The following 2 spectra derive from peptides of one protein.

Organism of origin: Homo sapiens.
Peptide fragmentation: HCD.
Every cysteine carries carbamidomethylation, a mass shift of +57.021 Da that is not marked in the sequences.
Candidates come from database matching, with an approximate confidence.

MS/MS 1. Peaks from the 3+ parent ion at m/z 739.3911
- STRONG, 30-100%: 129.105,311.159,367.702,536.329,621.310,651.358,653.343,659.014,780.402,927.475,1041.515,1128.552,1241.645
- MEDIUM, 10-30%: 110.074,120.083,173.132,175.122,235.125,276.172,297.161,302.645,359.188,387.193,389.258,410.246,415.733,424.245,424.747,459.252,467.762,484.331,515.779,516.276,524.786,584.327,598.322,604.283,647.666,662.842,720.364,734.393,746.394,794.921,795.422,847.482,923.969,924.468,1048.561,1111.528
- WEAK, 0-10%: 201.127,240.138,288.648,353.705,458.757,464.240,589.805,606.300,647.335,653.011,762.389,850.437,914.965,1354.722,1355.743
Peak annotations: {"y1 +R": 175.12, "y2 +T": 276.17, "y3 +L": 389.26, "y4 +F": 536.33, "y5 +D": 651.36, "y6 +E": 780.40, "y7 +F": 927.48, "y7²⁺": 464.24, "y8 +N": 1041.52, "y9 +S": 1128.55, "y10 +L": 1241.65, "y11 +L": 1354.72, "y12²⁺ +H": 746.39, "y13²⁺ +P": 794.92, "y15²⁺ +EE": 923.97, "y16³⁺ +K": 659.01, "y6-H2O": 762.39, "y9-NH3": 1111.53, "y14-H2O²⁺": 850.44, "y15-H2O²⁺": 914.97, "internal-LS-CO": 173.13, "internal-LS": 201.13, "internal-PH": 235.13, "internal-KEE": 387.19, "imm. H": 110.07, "imm. F": 120.08, "y13²⁺ 13C": 795.42, "y15²⁺ 13C": 924.47}
Match: LKKEEPHLLSNFEDFLTR, 99%

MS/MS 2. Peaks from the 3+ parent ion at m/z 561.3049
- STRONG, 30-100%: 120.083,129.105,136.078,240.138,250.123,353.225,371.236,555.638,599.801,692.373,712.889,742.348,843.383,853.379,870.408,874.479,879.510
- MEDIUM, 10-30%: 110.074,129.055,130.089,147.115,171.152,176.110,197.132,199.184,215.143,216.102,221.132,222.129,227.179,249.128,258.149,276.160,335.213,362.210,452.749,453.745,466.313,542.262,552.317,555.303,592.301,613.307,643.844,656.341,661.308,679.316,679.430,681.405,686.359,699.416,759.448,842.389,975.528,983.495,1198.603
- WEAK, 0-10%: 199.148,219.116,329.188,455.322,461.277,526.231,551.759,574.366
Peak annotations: {"y1 +K": 147.12, "y2 +E": 276.16, "y4 +HE": 542.26, "y5 +A": 613.31, "y6 +E": 742.35, "y7 +Q": 870.41, "y8 +L": 983.50, "y10 +SQ": 1198.60, "y10²⁺": 599.80, "y11²⁺ +I": 656.34, "y12²⁺ +I": 712.89, "b6": 699.42, "y1-H2O": 129.11, "y1-NH3": 130.09, "y2-H2O": 258.15, "y7-NH3": 853.38, "b4-H2O": 466.31, "b6-H2O": 681.41, "parent-H2O³⁺": 555.30, "parent-NH3³⁺": 555.64, "internal-ISQ": 329.19, "imm. H": 110.07}
Match: TRIISQLQEAHEEK, 99%

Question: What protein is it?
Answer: EF-hand calcium-binding domain-containing protein 4B (CRACR2A, Q9BSW2).

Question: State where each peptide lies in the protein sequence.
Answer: LKKEEPHLLSNFEDFLTR (186-203), TRIISQLQEAHEEK (202-215).

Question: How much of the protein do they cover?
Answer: Together they cover 30 out of 731 residues (4%).